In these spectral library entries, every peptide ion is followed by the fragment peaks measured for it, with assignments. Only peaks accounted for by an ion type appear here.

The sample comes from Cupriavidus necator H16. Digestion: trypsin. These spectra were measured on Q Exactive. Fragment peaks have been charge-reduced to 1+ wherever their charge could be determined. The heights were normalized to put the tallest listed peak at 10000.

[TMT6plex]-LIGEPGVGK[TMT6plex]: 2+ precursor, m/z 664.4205
102.056=173 = immonium E
230.172=6019 = intact tag
315.261=1326 = a1
343.256=2669 = b1
376.278=1230 = y1
428.346=268 = a2
433.299=1124 = y2
456.341=1115 = b2
513.362=1179 = b3
532.370=312 = y3
589.390=321 = y4
614.410=908 = a4
642.404=2061 = b4
686.442=3895 = y5
796.476=353 = b6
815.485=164 = y6
867.553=177 = a7
872.507=1212 = y7
895.547=324 = b7
985.591=913 = y8
1327.837=10000 = parent
Confidence in the match: confident, 99%

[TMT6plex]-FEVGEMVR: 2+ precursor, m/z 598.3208
102.056=866 = immonium E
104.054=1005 = immonium M
112.088=820 = immonium R-NH3
120.082=1022 = immonium F
158.093=1129 = y1-NH3
175.120=5381 = y1
230.171=8809 = intact tag
257.162=598 = y2-NH3
377.240=629 = b1
405.228=789 = y3
506.284=1093 = b2
662.374=941 = b4
690.363=862 = y6
763.419=766 = a5
791.415=3115 = b5
819.402=553 = y7
922.456=1367 = b6
1195.635=10000 = parent
Confidence in the match: confident, 99%

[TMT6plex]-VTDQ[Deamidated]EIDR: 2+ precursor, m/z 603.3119
102.056=946 = immonium E
112.088=1590 = immonium R-NH3
158.094=1252 = y1-NH3
175.120=6414 = y1
230.172=10000 = intact tag
273.121=686 = y2-NH3
301.245=1132 = a1
329.241=1498 = b1
403.232=752 = y3
545.314=1808 = b3
661.318=1147 = y5
674.359=805 = b4
803.400=1367 = b5
877.390=943 = y7
1031.512=1458 = b7
1205.620=8896 = parent
Confidence in the match: confident, 98%

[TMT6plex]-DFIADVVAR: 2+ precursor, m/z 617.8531
112.088=490 = immonium R-NH3
120.082=1789 = immonium F
158.093=1026 = y1-NH3
175.120=3847 = y1
229.131=778 = y2-NH3
230.171=4388 = intact tag
246.157=278 = y2
345.199=1723 = b1
345.226=271 = y3
444.294=3313 = y4
464.273=489 = a2
492.267=1132 = b2
577.358=322 = a3
605.352=884 = b3
630.357=430 = y6
676.390=506 = b4
743.443=320 = y7
791.415=4756 = b5
989.549=523 = b7
1234.704=10000 = parent
Confidence in the match: confident, 99%

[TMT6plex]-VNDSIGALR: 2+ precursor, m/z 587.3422
112.088=625 = immonium R-NH3
158.093=1052 = y1-NH3
175.120=4703 = y1
230.171=4345 = intact tag
271.178=633 = y2-NH3
288.205=420 = y2
301.245=697 = a1
329.240=658 = b1
359.241=378 = y3
558.311=1654 = b3
616.379=2562 = y6
645.342=1229 = b4
758.425=511 = b5
815.442=870 = b6
845.449=821 = y8
858.490=460 = a7
886.485=1302 = b7
999.570=421 = b8
1173.675=10000 = parent
Confidence in the match: confident, 99%

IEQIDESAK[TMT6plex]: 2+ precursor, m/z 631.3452
101.072=5022 = immonium Q
102.056=1831 = immonium E
215.140=2269 = a2
225.124=678 = b2-H2O
230.171=10000 = intact tag
243.135=2551 = b2
288.120=525 = internal-ESA
371.194=2264 = b3
376.277=5275 = y1
447.315=2476 = y2
501.281=713 = y7-H2O++
534.346=3648 = y3
663.389=2228 = y4
760.406=1071 = y5-H2O
778.417=4325 = y5
891.505=1876 = y6
Confidence in the match: confident, 99%